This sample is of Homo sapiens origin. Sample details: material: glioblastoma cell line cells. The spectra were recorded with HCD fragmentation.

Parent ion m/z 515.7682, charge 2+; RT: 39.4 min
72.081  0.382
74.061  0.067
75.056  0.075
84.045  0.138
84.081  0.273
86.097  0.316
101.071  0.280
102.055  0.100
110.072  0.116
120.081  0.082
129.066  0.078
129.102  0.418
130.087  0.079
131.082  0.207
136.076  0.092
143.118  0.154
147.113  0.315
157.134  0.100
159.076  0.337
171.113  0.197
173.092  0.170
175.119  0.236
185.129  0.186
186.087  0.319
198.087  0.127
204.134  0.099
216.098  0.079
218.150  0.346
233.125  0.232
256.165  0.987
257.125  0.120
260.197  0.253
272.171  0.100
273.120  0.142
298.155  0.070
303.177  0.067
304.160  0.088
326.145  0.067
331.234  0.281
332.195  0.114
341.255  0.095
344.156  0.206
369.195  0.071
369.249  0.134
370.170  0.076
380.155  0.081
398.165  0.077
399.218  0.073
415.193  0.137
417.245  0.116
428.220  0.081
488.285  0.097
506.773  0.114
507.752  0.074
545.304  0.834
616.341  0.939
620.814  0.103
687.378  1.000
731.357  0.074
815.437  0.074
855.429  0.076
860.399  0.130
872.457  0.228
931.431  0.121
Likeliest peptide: ASGQAAGALER
Confidence: near certain, 99%
Mods: none
Theoretical neutral mass: 1029.5203 Da
Precursor error: +1.5 ppm
Share of listed intensity explained: 53%
Protein: Malonyl-CoA decarboxylase, mitochondrial (MLYCD, O95822)
Protein positions: 28-38
Species: Homo sapiens
Precursor neutral mass: 1029.522 Da
Residues whose order the peaks leave open: A1-S2
Annotation: 84.045 [imm E-H2O], 86.097 [imm L/I], 101.071 [imm Q], 102.055 [imm E], 129.066 [AG internal], 131.082 [a2], 157.134 [AL-CO internal], 159.076 [b2], 175.119 [y1], 185.129 [AL internal], 186.087 [GQ internal], 198.087 [b3-H2O], 216.098 [b3], 257.125 [GQA internal], 273.120 [SGQ internal], 304.160 [y2], 326.145 [b4-H2O], 344.156 [b4], 398.165 [b5-NH3], 399.218 [y8-H2O++], 415.193 [b5], 417.245 [y3], 428.220 [y9-NH3++], 488.285 [y4], 545.304 [y5], 616.341 [y6], 687.378 [y7], 815.437 [y8], 855.429 [y9-NH3], 872.457 [y9]